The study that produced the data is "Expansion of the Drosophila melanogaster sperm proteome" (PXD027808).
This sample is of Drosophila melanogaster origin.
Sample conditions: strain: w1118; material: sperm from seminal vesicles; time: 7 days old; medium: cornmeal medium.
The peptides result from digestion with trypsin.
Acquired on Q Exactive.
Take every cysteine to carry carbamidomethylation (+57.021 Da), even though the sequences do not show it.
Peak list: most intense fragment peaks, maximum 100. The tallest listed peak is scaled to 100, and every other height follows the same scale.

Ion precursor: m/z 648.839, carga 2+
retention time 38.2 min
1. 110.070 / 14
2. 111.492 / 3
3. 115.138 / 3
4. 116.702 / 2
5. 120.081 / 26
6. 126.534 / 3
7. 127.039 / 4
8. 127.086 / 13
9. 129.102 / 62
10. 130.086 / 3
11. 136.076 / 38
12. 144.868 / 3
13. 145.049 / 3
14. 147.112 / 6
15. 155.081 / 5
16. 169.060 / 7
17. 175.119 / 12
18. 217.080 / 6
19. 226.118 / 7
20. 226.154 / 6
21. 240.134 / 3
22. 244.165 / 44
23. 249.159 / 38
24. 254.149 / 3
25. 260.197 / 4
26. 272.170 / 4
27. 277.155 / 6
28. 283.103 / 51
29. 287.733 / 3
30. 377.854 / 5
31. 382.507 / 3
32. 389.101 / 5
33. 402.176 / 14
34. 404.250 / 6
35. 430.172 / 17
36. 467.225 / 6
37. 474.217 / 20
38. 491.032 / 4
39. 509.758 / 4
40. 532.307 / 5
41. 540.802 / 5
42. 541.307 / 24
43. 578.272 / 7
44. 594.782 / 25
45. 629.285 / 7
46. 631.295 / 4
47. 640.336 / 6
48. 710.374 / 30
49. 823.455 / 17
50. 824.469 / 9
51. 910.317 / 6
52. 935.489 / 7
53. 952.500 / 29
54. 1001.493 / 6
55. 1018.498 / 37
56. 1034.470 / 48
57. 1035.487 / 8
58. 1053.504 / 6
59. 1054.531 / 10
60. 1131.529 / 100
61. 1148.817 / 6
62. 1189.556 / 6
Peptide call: TDKELSELHPK
ID confidence: 90%
Formula: C56H93N15O20; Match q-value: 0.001; Neutral mass: 1295.663 Da; Order not fixed by the main ion series: T1-D2, S6-H9
Peak annotations: y1-H2O at 129.102; y2 at 244.165; y6 at 710.374; y8 at 952.500; b4 at 474.217; y7 at 823.455; immonium H at 110.070; b9-H2O at 1035.487; y8-NH3 at 935.489; b9 at 1053.504; precursor-NH3++ at 640.336; b2 at 217.080; y1 at 147.112; y2-H2O at 226.154; y9++ at 540.802; y1-NH3 at 130.086